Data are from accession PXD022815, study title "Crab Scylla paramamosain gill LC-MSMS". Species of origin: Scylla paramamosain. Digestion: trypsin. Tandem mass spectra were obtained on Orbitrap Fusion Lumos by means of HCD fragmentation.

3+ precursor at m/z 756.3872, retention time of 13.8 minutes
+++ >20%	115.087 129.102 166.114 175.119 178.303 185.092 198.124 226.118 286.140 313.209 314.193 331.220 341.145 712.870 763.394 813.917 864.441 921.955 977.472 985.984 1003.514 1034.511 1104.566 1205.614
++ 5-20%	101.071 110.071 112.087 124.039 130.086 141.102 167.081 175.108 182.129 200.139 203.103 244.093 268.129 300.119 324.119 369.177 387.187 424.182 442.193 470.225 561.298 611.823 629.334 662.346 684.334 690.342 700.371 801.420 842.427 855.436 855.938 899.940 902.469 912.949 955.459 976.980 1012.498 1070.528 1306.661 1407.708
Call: KAPQDTTTTTTTTTTATVDRR (99%)
PTMs: none
Formula: C91H159N29O38
Monoisotopic mass: 2266.1401 Da
Error: -0.1 ppm
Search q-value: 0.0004
Protein: Calponin-homology (CH) domain-containing protein (O3P69_019218, A0AAW0SWZ8)
Location: 2685-2705
Species: Scylla paramamosain
Neutral mass: 2266.140 Da
Residues whose order the peaks leave open: K1-A2, T12-D19
Explained peaks:
| m/z | ion |
|---|---|
| 175.119 | y1 |
| 331.220 | y2 |
| 166.114 | y2++ |
| 561.298 | y10++ |
| 611.823 | y11++ |
| 662.346 | y12++ |
| 712.870 | y13++ |
| 763.394 | y14++ |
| 813.917 | y15++ |
| 864.441 | y16++ |
| 921.955 | y17++ |
| 985.984 | y18++ |
| 1034.511 | y19++ |
| 200.139 | b2 |
| 313.209 | y2-H2O |
| 314.193 | y2-NH3 |
| 629.334 | y5-NH3 |
| 700.371 | y6-NH3 |
| 801.420 | y7-NH3 |
| 902.469 | y8-NH3 |
| 1003.514 | y9-NH3 |
| 1104.566 | y10-NH3 |
| 1205.614 | y11-NH3 |
| 1306.661 | y12-NH3 |
| 1407.708 | y13-NH3 |
| 855.436 | y16-H2O++ |
| 912.949 | y17-H2O++ |
| 976.980 | y18-H2O++ |
| 977.472 | y18-NH3++ |
| 182.129 | b2-H2O |
| 175.108 | int TT-CO |
| 185.092 | int TT-H2O |
| 198.124 | int PQ-CO |
| 203.103 | int TT |
| 226.118 | int PQ |
| 244.093 | int QD |
| 341.145 | int PQD |
| 387.187 | int ATVD |
| 442.193 | int PQDT |
| 101.071 | immonium Q |
| 112.087 | immonium R-NH3 |
| 855.938 | y16-H2O++ isotope |